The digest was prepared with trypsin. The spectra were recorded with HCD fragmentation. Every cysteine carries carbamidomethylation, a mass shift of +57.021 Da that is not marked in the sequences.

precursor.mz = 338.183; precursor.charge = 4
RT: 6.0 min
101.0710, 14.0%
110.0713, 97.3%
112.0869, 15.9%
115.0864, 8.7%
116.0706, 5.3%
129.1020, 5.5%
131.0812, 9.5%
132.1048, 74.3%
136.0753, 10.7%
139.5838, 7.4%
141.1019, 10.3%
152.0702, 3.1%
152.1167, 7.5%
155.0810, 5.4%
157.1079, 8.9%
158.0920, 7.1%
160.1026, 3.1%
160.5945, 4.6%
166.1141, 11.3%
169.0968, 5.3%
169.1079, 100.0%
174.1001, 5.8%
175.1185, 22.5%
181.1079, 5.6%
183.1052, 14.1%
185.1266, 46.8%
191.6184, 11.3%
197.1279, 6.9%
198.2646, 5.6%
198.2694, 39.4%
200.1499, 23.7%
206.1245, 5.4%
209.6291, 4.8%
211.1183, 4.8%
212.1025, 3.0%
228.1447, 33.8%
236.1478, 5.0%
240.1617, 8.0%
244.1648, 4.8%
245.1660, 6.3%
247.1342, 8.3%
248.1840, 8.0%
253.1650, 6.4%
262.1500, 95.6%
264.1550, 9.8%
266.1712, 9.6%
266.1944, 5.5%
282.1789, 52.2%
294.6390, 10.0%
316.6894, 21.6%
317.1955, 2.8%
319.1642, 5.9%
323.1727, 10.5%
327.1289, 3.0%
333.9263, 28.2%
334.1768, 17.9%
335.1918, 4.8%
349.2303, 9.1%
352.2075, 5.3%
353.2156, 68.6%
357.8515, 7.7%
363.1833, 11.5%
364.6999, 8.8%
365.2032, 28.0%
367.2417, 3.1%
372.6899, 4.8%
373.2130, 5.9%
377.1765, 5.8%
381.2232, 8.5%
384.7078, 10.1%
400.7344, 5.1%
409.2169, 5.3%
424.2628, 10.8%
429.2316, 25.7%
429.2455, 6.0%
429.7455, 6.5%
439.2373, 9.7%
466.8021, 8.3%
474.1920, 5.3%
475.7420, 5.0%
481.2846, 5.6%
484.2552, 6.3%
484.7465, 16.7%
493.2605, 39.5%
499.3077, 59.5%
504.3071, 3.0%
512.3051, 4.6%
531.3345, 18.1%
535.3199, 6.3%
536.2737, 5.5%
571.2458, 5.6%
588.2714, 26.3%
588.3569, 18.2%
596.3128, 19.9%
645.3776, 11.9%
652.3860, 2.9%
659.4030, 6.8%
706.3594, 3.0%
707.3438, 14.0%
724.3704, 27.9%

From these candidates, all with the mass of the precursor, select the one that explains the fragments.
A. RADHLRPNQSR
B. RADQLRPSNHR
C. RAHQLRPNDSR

Answer: C
For the b and y ions, the match counts are 3 for A, 2 for B and 12 for C.

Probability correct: 0.99
Peak assignments: 101.0710 [imm(Q)]; 110.0713 [imm(H)]; 112.0869 [imm(R-17)]; 157.1079 [y1-18]; 158.0920 [y1-17]; 174.1001 [b3-18^2]; 175.1185 [y1]; 183.1052 [b3^2]; 200.1499 [a2]; 211.1183 [b2-17]; 228.1447 [b2]; 247.1342 [b4^2]; 262.1500 [y2]; 294.6390 [y5^2]; 327.1289 [int. PND]; 333.9263 [parent-17^4]; 334.1768 [parent-17^4 isotope]; 365.2032 [b3]; 367.2417 [int. LRP]; 372.6899 [y6^2]; 373.2130 [b6-17^2]; 377.1765 [y3]; 429.2316 [y7^2]; 474.1920 [y4-17]; 481.2846 [int. LRPN]; 484.2552 [y8-18^2]; 484.7465 [y8-17^2]; 493.2605 [b4]; 536.2737 [b9-17^2]; 571.2458 [y5-17]; 588.2714 [y5]